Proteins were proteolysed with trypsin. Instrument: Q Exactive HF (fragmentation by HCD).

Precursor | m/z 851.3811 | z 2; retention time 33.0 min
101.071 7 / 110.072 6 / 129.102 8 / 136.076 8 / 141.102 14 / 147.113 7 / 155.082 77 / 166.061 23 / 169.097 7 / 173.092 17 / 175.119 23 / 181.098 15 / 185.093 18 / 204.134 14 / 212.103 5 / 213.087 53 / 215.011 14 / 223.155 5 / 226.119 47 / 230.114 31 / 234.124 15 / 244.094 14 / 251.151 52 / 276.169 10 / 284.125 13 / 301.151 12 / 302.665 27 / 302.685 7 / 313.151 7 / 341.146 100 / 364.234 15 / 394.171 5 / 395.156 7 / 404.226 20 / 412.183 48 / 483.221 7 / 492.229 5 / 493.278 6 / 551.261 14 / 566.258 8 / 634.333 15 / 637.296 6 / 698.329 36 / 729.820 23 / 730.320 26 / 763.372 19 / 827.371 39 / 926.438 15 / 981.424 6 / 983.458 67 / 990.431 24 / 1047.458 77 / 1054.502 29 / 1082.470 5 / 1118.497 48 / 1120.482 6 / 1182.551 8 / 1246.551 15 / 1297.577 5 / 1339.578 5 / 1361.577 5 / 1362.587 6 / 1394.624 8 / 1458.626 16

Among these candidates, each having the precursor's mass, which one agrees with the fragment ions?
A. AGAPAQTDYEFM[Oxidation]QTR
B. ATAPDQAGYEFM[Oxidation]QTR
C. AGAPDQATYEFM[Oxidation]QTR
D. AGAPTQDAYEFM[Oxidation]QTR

B, ATAPDQAGYEFM[Oxidation]QTR. Matched b and y ions per candidate: 7 for A, 14 for B, 8 for C and 7 for D.

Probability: 0.99
Labelled peaks:
int. PDQ: 341.146
y8: 1047.458
b2-H2O: 155.082
y8-CH4SO: 983.458
y9: 1118.497
int. APDQ: 412.183
b3-H2O: 226.119
y6: 827.371
y5: 698.329
y9-CH4SO: 1054.502
y12(2+) M+1: 730.320
y7: 990.431
y1: 175.119
y12(2+): 729.820
y3: 404.226
y6-CH4SO: 763.372
b2: 173.092
y12: 1458.626
y5-CH4SO: 634.333
y10: 1246.551
y7-CH4SO: 926.438
y4: 551.261
int. APD: 284.125
y2: 276.169
b6-H2O: 566.258
imm. Y: 136.076
y10-CH4SO: 1182.551
imm. Q: 101.071
b13-CH4SO: 1362.587
b7-H2O: 637.296
y11-CH4SO: 1297.577
y11: 1361.577